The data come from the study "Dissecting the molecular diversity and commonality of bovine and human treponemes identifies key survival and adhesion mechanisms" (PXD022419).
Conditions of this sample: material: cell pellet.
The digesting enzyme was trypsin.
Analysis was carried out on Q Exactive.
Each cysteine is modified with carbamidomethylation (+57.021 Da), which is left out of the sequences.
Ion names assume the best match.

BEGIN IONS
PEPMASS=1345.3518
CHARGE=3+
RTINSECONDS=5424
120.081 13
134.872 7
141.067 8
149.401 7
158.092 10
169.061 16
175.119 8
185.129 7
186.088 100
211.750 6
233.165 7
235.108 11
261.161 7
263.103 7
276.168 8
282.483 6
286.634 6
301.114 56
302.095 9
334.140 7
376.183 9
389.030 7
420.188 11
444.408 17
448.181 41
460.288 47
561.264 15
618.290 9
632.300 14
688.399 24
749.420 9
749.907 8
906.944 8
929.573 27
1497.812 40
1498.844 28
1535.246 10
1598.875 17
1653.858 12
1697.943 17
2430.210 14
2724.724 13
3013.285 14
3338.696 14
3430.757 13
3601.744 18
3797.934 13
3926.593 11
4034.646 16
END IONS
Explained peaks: 186.088 = b2, 301.114 = b3, 460.288 = y4, 448.181 = b4, 1497.812 = y13, 929.573 = y8, 688.399 = y6, 1598.875 = y14, 1697.943 = y15, 169.061 = b2-NH3, 561.264 = b5, 632.300 = b6, 120.081 = imm(F), 235.108 = DF-CO internal, 420.188 = a4, 158.092 = a2, 749.420 = y13^2+, 302.095 = GED internal, 175.119 = y1, 276.168 = y2, 185.129 = IA internal, 334.140 = ADF internal, 261.161 = FI internal, 233.165 = FI-CO internal, 263.103 = DF internal
Rank 1: NADFIAVGEDIANTAFTNELTEVTPELNDKILDLATR - fairly confident
PTMs: none; Error: +4.2 ppm; Matched intensity: 66%; Backbone bonds with an ion: 13 of 36; Protein match: Elongation factor Ts (tsf, A0A0B7GS02); Location: 85-121; Residues the ladder does not order: N1-A2, V7-E22, P25-D29, K30-I31, L32-D33, L34-A35